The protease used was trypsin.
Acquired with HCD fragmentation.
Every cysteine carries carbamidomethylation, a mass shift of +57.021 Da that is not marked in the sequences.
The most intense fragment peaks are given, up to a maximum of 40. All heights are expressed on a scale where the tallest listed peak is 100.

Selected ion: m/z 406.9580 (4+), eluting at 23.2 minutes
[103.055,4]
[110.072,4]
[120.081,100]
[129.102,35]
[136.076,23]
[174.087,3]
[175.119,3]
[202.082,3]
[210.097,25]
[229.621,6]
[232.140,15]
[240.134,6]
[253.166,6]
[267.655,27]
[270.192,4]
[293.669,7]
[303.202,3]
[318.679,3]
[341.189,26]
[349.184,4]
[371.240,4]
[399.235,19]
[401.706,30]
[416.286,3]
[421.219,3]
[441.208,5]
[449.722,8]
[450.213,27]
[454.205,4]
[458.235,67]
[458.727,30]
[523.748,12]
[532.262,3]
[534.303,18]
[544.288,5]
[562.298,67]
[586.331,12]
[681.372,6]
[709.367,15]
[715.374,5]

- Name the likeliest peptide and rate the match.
  LREYFNSEKPEGR 99%

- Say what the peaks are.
    175.119 y1
  232.140 y2
  458.235 y4
  229.621 y4^2
  586.331 y5
  293.669 y5^2
  715.374 y6
  401.706 y7^2
  458.727 y8^2
  532.262 y9^2
  270.192 b2
  399.235 b3
  562.298 b4
  709.367 b5
  441.208 y4-NH3
  349.184 y6-H2O^2
  449.722 y8-H2O^2
  450.213 y8-NH3^2
  523.748 y9-NH3^2
  253.166 b2-NH3
  544.288 b4-H2O
  371.240 a3
  534.303 a4
  681.372 a5
  174.087 int NS-CO
  202.082 int NS
  120.081 immonium F
  136.076 immonium Y

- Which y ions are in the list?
  y1, y2, y4, y5, y6, y7, y8 and y9.

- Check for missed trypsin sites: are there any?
  1 (after R2).

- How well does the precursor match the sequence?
  From the calculated m/z, 406.9574, an error of +1.5 ppm follows.